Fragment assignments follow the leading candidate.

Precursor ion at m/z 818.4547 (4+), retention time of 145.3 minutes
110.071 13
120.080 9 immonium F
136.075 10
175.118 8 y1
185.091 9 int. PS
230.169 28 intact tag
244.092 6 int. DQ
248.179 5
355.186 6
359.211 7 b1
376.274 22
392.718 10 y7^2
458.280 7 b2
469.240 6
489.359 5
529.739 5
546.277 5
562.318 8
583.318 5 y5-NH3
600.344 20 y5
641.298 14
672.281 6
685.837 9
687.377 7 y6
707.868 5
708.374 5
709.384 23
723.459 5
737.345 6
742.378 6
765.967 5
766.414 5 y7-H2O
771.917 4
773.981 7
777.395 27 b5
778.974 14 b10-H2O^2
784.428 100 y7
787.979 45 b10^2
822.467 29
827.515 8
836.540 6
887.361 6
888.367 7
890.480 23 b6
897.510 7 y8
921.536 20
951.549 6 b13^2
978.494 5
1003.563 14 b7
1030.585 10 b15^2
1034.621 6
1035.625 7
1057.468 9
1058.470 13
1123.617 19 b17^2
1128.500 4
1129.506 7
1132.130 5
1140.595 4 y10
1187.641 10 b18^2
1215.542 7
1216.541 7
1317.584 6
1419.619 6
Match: [+229.1629]-EVFGDLLLTK[+229.1629]PTEASADQLPSPSQLR [99%]
PTMs: a TMT 6/10/11-plex tag on the N-terminus and a TMT 6/10/11-plex tag on K10
Elemental formula: C140[13C]8H242N34[15N]2O46
Bond coverage: 15 of 25
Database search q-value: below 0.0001
Protein match: Phosphoinositide phospholipase C (PLCG2, A0ABI7WHM1)
Taxon: Felis catus

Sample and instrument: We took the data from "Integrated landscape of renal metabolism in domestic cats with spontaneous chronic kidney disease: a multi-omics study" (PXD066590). Sample from Felis catus. The sample: material: kidney cortex. For digestion, trypsin was used. Measurements were performed with Orbitrap Fusion Lumos as the instrument.